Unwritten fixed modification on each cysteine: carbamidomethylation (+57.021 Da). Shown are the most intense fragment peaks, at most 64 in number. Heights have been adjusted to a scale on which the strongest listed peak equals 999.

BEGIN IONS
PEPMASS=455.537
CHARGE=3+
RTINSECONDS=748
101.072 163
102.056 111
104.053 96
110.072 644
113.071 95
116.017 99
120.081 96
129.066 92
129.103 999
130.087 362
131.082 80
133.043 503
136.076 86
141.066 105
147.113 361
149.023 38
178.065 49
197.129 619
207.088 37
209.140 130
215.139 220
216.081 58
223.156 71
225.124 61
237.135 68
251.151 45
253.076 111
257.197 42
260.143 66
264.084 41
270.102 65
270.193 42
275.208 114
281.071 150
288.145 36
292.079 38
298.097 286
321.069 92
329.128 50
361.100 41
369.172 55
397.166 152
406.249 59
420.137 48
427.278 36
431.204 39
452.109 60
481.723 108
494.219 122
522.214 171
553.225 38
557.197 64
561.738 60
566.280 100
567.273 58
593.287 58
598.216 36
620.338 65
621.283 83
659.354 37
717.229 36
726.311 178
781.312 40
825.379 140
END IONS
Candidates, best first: {"ELCHVCCMKK": 0.99}
Calculated monoisotopic mass: 1363.5869 Da
Share of listed intensity explained: 58%
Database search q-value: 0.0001
Neutral mass: 1363.589 Da
Order not shown by the fragments: E1-L2
Explained peaks: 102.056 [a1+]; 104.053 [imm(M)]; 110.072 [imm(H)]; 129.103 [y1-H2O+]; 130.087 [y1-NH3+]; 133.043 [imm(C(cam))]; 147.113 [y1+]; 215.139 [a2+]; 225.124 [b2-H2O+]; 257.197 [y2-H2O+]; 275.208 [y2+]; 397.166 [internal-CHV]; 406.249 [y3+]; 420.137 [internal-VCC]; 452.109 [internal-CCM]; 481.723 [y7++]; 522.214 [b4-H2O+]; 553.225 [y8-NH3++]; 557.197 [internal-CHVC]; 561.738 [y8++]; 566.280 [y4+]; 621.283 [b5-H2O+]; 726.311 [y5+]; 781.312 [b6-H2O+]; 825.379 [y6+]

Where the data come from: Sample species: Mus musculus. The sample: fraction: SAX fraction pH 11. Enzyme: trypsin. Spectra were acquired by HCD fragmentation.